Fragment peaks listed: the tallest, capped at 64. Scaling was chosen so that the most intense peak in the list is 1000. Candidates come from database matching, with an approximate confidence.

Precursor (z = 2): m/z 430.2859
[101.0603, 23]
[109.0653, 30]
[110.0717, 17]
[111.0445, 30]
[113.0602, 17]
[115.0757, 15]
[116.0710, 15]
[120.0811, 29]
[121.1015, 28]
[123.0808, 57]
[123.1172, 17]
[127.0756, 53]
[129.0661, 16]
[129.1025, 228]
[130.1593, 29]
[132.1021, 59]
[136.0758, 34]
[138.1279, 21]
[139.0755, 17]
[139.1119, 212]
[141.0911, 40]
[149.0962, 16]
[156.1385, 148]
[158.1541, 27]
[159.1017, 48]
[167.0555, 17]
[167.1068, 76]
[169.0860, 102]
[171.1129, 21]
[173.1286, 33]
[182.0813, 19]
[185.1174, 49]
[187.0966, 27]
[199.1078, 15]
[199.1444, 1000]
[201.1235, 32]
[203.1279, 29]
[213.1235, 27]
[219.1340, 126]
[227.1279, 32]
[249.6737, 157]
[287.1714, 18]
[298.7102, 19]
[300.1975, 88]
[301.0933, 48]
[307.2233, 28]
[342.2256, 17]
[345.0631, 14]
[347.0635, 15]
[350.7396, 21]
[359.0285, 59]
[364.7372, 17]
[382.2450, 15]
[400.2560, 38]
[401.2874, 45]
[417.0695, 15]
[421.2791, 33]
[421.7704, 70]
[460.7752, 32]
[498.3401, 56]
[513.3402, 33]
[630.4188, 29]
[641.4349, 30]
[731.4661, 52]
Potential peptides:
1. KTGKLISL (0.90)
Molecular formula: C39H74N10O11; Calculated mass: 858.5539 Da; Error: +3.9 ppm; Explained intensity: 13%; Bonds covered: 5 of 7; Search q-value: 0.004
What each peak is:
ion	m/z
y1	132.1021
y2	219.1340
y6	630.4188
y7	731.4661
b3	287.1714
b6	641.4349
b7(2+)	364.7372
y2-H2O	201.1235
b2-NH3	213.1235
prec-H2O(2+)	421.2791
prec-NH3(2+)	421.7704

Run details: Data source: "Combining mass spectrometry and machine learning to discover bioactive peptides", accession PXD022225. Species sampled: Mus musculus. Conditions of this sample: material: brain; strain: C57BL/KS; genotype: Lepr db/+; health: lean control; time: age 15 weeks. Sample preparation did not include digestion with a protease. The experiment used HCD for fragmentation.